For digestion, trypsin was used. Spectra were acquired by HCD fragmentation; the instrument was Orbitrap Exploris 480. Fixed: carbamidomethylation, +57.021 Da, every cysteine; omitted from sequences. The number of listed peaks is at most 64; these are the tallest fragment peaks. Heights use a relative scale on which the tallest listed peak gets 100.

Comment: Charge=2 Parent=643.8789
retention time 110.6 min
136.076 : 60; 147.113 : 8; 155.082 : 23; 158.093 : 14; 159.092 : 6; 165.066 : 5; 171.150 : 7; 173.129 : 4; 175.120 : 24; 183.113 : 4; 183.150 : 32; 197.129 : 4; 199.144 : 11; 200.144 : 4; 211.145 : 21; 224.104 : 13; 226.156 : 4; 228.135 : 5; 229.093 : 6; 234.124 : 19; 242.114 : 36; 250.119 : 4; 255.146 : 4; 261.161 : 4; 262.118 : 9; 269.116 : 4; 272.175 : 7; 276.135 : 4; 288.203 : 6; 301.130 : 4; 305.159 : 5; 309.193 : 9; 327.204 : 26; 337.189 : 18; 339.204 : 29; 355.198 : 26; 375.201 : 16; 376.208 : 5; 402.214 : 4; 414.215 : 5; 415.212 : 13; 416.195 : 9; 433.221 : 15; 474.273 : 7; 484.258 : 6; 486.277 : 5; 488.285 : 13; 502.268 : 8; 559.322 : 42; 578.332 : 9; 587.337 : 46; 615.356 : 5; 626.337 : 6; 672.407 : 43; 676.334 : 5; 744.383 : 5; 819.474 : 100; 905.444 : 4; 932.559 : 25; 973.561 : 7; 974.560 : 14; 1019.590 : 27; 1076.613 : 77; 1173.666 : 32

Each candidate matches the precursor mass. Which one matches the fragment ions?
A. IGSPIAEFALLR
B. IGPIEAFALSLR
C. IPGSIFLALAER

Answer: C
Count of matched b and y ions: 7 for A, 5 for B and 14 for C.

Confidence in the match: 0.99
Marked peaks:
* 819.474 = y7
* 1076.613 = y10
* 587.337 = y11++
* 672.407 = y6
* 559.322 = y5
* 242.114 = int. PGS
* 183.150 = a2
* 1173.666 = y11
* 1019.590 = y9
* 327.204 = a4
* 355.198 = b4
* 932.559 = y8
* 175.120 = y1
* 155.082 = int. PG
* 211.145 = b2
* 337.189 = b4-H2O
* 375.201 = y3
* 158.093 = y1-NH3
* 488.285 = y4
* 224.104 = int. PGS-H2O
* 578.332 = y11-H2O++
* 502.268 = int. PGSIF
* 615.356 = b6
* 261.161 = int. IF